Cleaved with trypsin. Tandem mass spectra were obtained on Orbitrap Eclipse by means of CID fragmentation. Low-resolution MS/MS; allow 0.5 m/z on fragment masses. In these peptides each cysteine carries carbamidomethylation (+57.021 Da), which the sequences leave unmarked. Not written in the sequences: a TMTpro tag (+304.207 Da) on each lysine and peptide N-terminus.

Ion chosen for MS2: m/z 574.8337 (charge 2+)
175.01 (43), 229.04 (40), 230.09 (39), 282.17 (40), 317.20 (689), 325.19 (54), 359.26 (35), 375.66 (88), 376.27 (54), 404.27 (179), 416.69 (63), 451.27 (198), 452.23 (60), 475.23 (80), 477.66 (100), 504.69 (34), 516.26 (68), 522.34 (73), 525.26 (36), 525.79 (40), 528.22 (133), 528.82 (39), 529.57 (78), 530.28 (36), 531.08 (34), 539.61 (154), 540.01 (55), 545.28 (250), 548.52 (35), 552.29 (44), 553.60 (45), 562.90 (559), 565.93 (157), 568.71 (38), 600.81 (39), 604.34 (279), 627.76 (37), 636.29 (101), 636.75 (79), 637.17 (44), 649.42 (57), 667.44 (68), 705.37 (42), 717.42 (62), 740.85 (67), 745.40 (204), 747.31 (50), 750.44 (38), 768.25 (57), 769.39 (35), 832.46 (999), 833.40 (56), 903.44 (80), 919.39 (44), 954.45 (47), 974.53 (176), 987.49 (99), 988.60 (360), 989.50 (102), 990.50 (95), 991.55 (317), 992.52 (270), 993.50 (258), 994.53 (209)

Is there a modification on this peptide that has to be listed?
Negative.

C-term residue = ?
R, that is, arginine.

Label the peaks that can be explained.
175.01 y1; 317.20 y3; 545.28 y5; 745.40 y7; 404.27 b1; 475.23 b2; 604.34 b3; 717.42 b4; 832.46 b5; 903.44 b6; 974.53 b7; 229.04 y2-NH3; 528.22 y5-NH3; 376.27 a1; 565.93 p-H2O++; 833.40 b5 iso1

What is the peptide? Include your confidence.
* VAEIDAAR (high)